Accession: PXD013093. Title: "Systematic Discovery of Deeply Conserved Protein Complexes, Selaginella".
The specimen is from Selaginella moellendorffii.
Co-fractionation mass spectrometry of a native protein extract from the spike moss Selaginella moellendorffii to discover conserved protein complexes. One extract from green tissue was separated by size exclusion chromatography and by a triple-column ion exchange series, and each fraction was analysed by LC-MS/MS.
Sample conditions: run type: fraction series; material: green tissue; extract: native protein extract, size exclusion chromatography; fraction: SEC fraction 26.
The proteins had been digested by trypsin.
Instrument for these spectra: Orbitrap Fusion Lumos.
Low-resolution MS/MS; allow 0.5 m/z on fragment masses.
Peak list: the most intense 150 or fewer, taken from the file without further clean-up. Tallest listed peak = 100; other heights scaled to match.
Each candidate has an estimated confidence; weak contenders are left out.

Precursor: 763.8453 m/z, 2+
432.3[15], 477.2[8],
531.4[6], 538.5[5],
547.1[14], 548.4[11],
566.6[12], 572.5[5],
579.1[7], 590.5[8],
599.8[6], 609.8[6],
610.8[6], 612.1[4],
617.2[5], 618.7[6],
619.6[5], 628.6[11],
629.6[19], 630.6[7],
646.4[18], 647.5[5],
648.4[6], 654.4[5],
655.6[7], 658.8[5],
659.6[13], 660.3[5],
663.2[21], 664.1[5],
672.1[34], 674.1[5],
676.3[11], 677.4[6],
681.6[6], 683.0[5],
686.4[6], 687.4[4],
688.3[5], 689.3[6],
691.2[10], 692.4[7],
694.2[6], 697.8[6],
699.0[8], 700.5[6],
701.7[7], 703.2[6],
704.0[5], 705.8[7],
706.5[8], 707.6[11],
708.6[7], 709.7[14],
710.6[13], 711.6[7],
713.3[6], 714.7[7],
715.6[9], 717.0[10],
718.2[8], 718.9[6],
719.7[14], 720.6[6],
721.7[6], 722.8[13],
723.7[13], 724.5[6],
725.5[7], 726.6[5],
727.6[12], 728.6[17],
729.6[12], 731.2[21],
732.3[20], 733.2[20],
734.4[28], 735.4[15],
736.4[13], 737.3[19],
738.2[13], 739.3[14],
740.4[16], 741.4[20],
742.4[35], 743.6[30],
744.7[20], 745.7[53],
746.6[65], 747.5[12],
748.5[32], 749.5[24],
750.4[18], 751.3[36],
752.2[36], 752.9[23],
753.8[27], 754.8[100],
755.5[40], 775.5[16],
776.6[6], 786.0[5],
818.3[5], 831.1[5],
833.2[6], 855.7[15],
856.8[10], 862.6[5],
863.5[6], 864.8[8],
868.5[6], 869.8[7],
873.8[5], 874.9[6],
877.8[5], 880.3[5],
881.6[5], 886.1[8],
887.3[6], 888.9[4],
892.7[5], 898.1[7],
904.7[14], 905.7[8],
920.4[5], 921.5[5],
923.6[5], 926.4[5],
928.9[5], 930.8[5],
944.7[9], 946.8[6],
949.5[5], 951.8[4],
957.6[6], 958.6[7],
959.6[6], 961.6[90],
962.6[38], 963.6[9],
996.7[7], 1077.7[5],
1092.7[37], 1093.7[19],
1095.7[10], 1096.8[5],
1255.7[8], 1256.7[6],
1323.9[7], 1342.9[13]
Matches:
* LASYMGEEDVNNGK (prob. 0.99)
Monoisotopic mass: 1525.6719 Da | Precursor mass error: +2.7 ppm | Matched intensity: 29% | From protein: Malic enzyme (SELMODRAFT_110809, D8S831) | Protein's organism: Selaginella moellendorffii
Peak assignments: 432.3: y4, 531.4: y5, 547.1: y10^2, 548.4: b5-H2O, 566.6: b5, 646.4: y6, 647.5: y6 M+1, 672.1: y12^2, 707.6: y13^2, 734.4: b7-H2O, 735.4: b7-H2O M+1, 754.8: prec-H2O^2, 775.5: y7, 776.6: y7 M+1, 863.5: b8-H2O, 881.6: b8, 904.7: y8, 905.7: y8 M+1, 961.6: y9, 962.6: y9 M+1, 1077.7: b10-H2O, 1092.7: y10, 1093.7: y10 M+1, 1095.7: b10, 1096.8: b10 M+1, 1255.7: y11, 1256.7: y11 M+1, 1342.9: y12